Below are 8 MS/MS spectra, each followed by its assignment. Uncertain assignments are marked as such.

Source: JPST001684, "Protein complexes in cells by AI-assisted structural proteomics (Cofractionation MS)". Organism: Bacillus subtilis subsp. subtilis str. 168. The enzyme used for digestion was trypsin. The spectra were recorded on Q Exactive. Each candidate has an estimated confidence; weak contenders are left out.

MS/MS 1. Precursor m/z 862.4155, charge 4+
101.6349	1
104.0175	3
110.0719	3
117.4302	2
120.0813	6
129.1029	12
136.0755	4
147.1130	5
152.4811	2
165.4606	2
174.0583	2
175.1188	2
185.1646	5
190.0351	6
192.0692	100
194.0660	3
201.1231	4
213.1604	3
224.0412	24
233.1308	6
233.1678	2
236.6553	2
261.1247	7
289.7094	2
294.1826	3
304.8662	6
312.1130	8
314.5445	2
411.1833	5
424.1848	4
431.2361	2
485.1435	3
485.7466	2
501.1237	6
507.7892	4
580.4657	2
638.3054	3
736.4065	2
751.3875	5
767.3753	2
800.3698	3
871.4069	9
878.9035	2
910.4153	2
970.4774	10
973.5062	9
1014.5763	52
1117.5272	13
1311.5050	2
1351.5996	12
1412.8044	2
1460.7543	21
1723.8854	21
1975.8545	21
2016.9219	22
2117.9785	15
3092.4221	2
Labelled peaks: y1 (147.11), y2 (294.18), y3 (431.24), y7 (910.42), y11 (1351.60), y14 2+ (878.90), y16 (2016.92), y17 (2117.98), b8 (800.37), b9 (871.41), b10 (970.48), b10 2+ (485.75), b11 (1117.53), y1-H2O (129.10), int(PYY) (424.18), imm(H) (110.07), imm(F) (120.08), imm(Y) (136.08)
Peptide candidates:
- KAEEAGVDAVM[Oxidation]LVTPYYNKPSQEGMYQHFK (probable)
Modified residues: oxidation on M11 | Precursor mass error: +0.2 ppm | Explained intensity: 27% | Bonds covered: 12 of 29 | Protein match: 4-hydroxy-tetrahydrodipicolinate synthase (dapA, Q04796)

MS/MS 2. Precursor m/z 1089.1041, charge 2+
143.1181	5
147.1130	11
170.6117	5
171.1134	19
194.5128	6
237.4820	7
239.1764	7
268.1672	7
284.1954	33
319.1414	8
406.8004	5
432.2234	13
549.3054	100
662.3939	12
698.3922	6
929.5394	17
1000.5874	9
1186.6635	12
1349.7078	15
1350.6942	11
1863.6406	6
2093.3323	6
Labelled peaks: y1 (147.11), y5 (549.31), y6 (662.39), y9 (929.54), y10 (1000.59), y12 (1186.66), y13 (1349.71), b2 (171.11), b3 (284.20), b7-NH3 (698.39), a2 (143.12), int(PAV) (268.17), int(NGF) (319.14), int(LNGF) (432.22)
Peptide candidates:
- AVILNGFLYADAPAVIPYAAK (probable)
Modified residues: none | Precursor mass error: +0.2 ppm | Explained intensity: 83% | Bonds covered: 9 of 20 | Protein match: N-acetylmuramoyl-L-alanine amidase LytC (lytC, Q02114)

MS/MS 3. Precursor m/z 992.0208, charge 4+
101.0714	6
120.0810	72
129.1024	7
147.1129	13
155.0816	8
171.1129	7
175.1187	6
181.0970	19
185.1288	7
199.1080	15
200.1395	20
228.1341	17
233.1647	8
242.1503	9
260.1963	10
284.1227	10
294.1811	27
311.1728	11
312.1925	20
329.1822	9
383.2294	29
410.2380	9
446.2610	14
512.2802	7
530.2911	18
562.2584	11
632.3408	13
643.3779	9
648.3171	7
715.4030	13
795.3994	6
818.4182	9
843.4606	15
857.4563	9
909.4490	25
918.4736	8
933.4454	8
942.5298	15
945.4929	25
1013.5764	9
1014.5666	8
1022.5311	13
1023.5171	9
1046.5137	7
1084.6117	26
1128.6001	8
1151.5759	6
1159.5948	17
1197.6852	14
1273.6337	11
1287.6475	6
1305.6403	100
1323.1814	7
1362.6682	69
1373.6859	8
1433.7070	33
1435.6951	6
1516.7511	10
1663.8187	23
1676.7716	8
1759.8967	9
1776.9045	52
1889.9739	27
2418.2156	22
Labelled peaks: y1 (147.11), y2 (260.20), y4 (446.26), y5 (632.34), y6 (795.40), y7 (909.45), y8 (1022.53), y9 (1151.58), y11 (1305.64), y12 (1362.67), y13 (1433.71), b5 (562.26), b8 (918.47), b10 (1128.60), b13 (1516.75), b14 (1663.82), b15 (1776.90), b16 (1889.97), b16 2+ (945.49), y1-H2O (129.10), y11-H2O (1287.65), b15-NH3 (1759.90), int(GP) (155.08), int(PT-CO) (171.11), int(PT-H2O) (181.10), int(LA) (185.13), int(PT) (199.11), int(IN-CO) (200.14), int(IN) (228.13), int(IAG) (242.15), int(PGE) (284.12), int(IPT-H2O) (294.18), int(IPT) (312.19), int(PTLA) (383.23), int(PTLAFI) (643.38), imm(Q) (101.07), imm(F) (120.08)
Peptide candidates:
- FSNNVVTRPLMQEFLIPTLAFIAGPGEINYWGELK (secure)
Modified residues: none | Precursor mass error: -1.4 ppm | Explained intensity: 72% | Bonds covered: 18 of 34 | Protein match: Putative cysteine ligase BshC (bshC, P55342)

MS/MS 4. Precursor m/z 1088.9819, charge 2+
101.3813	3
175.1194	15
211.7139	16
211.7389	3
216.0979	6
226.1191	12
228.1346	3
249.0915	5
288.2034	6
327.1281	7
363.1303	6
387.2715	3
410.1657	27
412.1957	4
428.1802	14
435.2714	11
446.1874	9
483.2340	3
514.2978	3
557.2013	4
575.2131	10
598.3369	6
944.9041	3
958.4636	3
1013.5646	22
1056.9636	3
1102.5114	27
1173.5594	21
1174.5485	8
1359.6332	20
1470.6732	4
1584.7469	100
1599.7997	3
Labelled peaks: y1 (175.12), y2 (288.20), y3 (435.27), y4 (598.34), y6 (958.46), y8 (1102.51), y9 (1173.56), y10 (1359.63), y12 (1584.75), b4 (446.19), y11-NH3 (1470.67), b3-H2O (327.13), b4-H2O (428.18), b5-H2O (575.21), int(TN) (216.10), int(PQ) (226.12), int(TM[+15.9949]) (249.09), int(PQW) (412.20), int(PQWA) (483.23)
Peptide candidates:
- ETNTM[+15.9949]PQWAGSC[+71.0371]WYFLR (probable)
Protein match: Leucine--tRNA ligase (leuS, P36430)

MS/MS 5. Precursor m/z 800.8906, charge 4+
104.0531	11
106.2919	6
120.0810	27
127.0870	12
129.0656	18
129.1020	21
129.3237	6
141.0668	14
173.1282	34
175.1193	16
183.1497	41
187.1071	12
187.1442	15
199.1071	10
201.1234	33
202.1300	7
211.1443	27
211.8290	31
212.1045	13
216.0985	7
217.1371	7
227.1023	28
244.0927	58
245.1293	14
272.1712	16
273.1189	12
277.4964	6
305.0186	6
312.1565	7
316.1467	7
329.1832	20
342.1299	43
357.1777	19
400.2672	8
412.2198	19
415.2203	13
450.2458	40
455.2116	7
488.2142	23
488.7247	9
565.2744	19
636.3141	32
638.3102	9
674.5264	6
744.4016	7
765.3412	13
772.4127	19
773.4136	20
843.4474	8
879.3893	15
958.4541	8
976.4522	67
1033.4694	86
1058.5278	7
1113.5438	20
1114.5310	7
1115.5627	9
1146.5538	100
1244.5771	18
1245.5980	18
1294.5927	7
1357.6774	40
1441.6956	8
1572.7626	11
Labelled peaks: y1 (175.12), y4 (450.25), y5 (565.27), y6 (636.31), y7 (765.34), y8 (879.39), y9 (976.45), y9 2+ (488.72), y10 (1033.47), y11 (1146.55), b2 (129.07), b3 (244.09), b4 (357.18), b5 (488.21), b13 (1441.70), b14 (1572.76), y9-H2O (958.45), y20-H2O 2+ (1058.53), a3 (216.10), a4 (329.18), int(PL-CO) (183.15), int(PL) (211.14), int(NP) (212.10), int(GTN) (273.12), imm(M) (104.05), imm(F) (120.08)
Peptide candidates:
- AGDLMIITDHINFMGTNPLIGPNEADFGAR (secure)
Modified residues: none | Precursor mass error: -3.0 ppm | Explained intensity: 55% | Bonds covered: 15 of 29 | Protein match: Purine nucleoside phosphorylase 1 (punA, P46354)

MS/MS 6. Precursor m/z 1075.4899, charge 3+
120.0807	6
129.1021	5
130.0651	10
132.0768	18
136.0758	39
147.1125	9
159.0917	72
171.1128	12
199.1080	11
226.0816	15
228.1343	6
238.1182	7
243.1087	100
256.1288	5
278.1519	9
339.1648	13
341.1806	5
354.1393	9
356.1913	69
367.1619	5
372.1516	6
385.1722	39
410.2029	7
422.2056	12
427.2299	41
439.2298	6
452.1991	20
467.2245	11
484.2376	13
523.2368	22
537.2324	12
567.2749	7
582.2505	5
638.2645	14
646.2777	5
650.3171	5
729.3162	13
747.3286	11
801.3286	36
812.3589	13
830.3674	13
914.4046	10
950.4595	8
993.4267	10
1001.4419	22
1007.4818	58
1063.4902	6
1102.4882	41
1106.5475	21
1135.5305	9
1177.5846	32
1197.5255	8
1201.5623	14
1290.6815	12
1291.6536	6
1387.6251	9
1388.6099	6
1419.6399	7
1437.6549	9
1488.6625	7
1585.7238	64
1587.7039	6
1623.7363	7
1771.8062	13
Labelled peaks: y1 (147.11), y2 (278.15), y3 (452.20), y4 (523.24), y5 (638.26), y6 (801.33), y7 (914.40), y8 (1001.44), y9 (1102.49), y10 (1201.56), y12 (1387.63), y13 (1488.66), y14 (1585.72), b2 (243.11), b3 (356.19), b4 (427.23), b14 (1437.65), y1-H2O (129.10), b2-NH3 (226.08), b3-NH3 (339.16), b4-NH3 (410.20), b14-H2O (1419.64), int(PT-CO) (171.11), int(PT) (199.11), int(PGT-H2O) (238.12), int(PGT) (256.13), int(PGTE) (385.17), int(PTGEV) (484.24), imm(F) (120.08), imm(Y) (136.08), imm(W) (159.09)
Peptide candidates:
- NQIAPGTEGGFTTYW[+15.9949]PTGEVTSIYDAC[+71.0371]MK (uncertain)
- NQIAP[+15.9949]GTEGGFTTYWPTGEVTSIYDAC[+71.0371]MK (uncertain)
Localization is not certain.
Protein match: Aconitate hydratase A (citB, P09339)

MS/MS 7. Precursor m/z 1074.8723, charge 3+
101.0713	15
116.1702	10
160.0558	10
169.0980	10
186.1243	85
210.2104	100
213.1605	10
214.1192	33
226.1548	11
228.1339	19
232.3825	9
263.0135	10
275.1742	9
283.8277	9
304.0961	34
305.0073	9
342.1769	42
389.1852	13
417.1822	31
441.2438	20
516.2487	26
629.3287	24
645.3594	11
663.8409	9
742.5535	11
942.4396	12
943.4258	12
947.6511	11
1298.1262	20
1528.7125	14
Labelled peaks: y2 (275.17), b3 (304.10), b4 (417.18), b5 (516.25), b6 (629.33), a4 (389.19), imm(Q) (101.07)
Peptide candidates:
- GMDIVIVTTANTDEEARELLTQVGM[Oxidation]PFQK (uncertain)

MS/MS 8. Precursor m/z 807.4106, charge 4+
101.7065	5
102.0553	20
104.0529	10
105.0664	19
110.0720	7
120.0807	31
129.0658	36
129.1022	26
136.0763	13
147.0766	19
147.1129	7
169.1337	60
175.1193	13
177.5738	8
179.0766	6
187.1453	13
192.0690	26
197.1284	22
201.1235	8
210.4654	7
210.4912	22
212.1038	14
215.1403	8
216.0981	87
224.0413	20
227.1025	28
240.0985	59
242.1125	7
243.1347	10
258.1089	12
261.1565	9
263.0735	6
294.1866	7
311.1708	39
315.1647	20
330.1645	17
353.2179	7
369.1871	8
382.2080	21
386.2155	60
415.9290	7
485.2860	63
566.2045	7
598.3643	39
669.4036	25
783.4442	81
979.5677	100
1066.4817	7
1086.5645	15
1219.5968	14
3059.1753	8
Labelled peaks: y1 (175.12), y3 (386.22), y4 (485.29), y5 (598.36), y6 (669.40), y7 (783.44), y9 (979.57), b2 (258.11), y3-NH3 (369.19), b2-H2O (240.10), a1 (102.06), int(PV-CO) (169.13), int(PV) (197.13), int(PN) (212.10), int(EI-CO) (215.14), int(TN) (216.10), int(EP) (227.10), int(EI) (243.13), int(PVN) (311.17), int(PVNA) (382.21), imm(H) (110.07)
Peptide candidates:
- EQEPEIAEHDTNKEEILEIPVNAIVPNR (probable)
Modified residues: none | Precursor mass error: -0.6 ppm | Explained intensity: 66% | Bonds covered: 8 of 27 | Protein match: Nucleoid occlusion protein (noc, P37524)